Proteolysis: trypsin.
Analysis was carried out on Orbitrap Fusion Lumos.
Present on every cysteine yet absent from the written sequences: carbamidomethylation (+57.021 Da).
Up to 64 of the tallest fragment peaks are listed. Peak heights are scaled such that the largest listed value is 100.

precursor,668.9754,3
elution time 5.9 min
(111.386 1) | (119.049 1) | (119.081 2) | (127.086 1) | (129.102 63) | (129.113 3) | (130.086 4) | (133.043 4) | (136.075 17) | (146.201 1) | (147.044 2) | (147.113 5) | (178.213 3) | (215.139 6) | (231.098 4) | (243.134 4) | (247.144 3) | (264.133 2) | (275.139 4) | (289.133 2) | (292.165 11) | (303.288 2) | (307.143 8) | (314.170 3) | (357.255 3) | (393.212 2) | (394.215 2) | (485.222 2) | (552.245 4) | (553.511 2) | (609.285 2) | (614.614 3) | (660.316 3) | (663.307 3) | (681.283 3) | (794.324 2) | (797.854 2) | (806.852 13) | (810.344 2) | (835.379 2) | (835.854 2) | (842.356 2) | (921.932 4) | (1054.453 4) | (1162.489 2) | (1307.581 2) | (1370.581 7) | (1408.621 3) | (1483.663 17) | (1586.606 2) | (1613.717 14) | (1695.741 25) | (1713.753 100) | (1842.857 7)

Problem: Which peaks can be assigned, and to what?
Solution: y(1) = 147.113, y(2) = 307.143, y(5) = 552.245, y(6) = 681.283, y(9) = 1054.453, y(11) = 1370.581, y(12) = 1483.663, y(13)^2 = 806.852, y(14) = 1713.753, b(2) = 292.165, b(3) = 393.212, y(1)-18 = 129.102, y(1)-17 = 130.086, y(2)-18 = 289.133, y(13)-18^2 = 797.854, y(14)-18 = 1695.741, b(2)-17 = 275.139, int. EL-28 = 215.139, int. TE = 231.098, int. EL = 243.134, Imm-R = 129.113, Imm-C(cam) = 133.043, Imm-Y = 136.075

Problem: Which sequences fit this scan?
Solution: YKTELCRPFEESGTCK
How sure: secure, 99%

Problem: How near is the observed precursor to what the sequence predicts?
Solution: The theoretical m/z is 668.9766, which gives an error of -1.9 ppm.

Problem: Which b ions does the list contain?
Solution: b2 and b3.